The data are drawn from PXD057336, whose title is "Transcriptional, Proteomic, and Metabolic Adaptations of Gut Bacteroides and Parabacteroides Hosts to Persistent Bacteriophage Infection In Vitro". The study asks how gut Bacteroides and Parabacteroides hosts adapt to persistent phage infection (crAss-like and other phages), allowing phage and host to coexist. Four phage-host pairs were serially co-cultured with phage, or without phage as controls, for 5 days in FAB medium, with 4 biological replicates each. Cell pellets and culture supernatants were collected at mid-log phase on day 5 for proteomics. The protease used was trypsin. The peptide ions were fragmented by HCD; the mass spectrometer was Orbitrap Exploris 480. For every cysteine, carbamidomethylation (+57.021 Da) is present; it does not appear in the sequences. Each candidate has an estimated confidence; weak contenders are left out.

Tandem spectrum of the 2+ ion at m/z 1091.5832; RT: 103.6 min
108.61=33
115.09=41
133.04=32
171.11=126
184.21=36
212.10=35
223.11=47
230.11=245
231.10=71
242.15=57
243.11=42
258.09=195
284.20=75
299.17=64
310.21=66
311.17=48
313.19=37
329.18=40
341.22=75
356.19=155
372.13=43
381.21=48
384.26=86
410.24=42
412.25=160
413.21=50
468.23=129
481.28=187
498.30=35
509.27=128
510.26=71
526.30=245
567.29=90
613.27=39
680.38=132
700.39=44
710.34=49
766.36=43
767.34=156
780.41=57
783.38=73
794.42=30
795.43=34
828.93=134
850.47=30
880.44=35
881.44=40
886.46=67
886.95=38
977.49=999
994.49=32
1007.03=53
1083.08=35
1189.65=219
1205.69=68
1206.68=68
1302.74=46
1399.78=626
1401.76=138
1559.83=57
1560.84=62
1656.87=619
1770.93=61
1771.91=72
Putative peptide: AVLGANPCPIVIPIGAEESFK [0.99]
Chemical formula: C99H160N24O29S
Share of listed intensity explained: 78%
Cleavages seen: 15 of 20
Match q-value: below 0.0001
Residues whose order the peaks leave open: A1-V2, V11-I12, A16-E17, S19-K21
Peak annotations: y3 +SFK = 381.21; y4 +E = 510.26; y6 +AE = 710.34; y7 +G = 767.34; y9 +PI = 977.49; y11 +VI = 1189.65; y13 +PI = 1399.78; y13(2+) = 700.39; y14 +C = 1559.83; y14(2+) = 780.41; y15 +P = 1656.87; y15(2+) = 828.93; y16 +N = 1770.93; b2 +AV = 171.11; b3 +L = 284.20; b4 +G = 341.22; b5 +A = 412.25; b6 +N = 526.30; b8 +PC = 783.38; b9 +P = 880.44; b12 +IVI = 1205.69; b13 +P = 1302.74; b6-NH3 = 509.27; b8-NH3 = 766.36; a5 = 384.26; a6 = 498.30; parent-NH3(2+) = 1083.08; internal NP = 212.10; internal LGA = 242.15; internal GAN = 243.11; internal PC = 258.09; internal PIV = 310.21; internal LGAN = 356.19; internal NPC = 372.13; internal PCPI = 468.23; internal PCPIV = 567.29; internal PCPIVI = 680.38; imm C(cam) = 133.04; y14 M+1 = 1560.84; y16 M+1 = 1771.91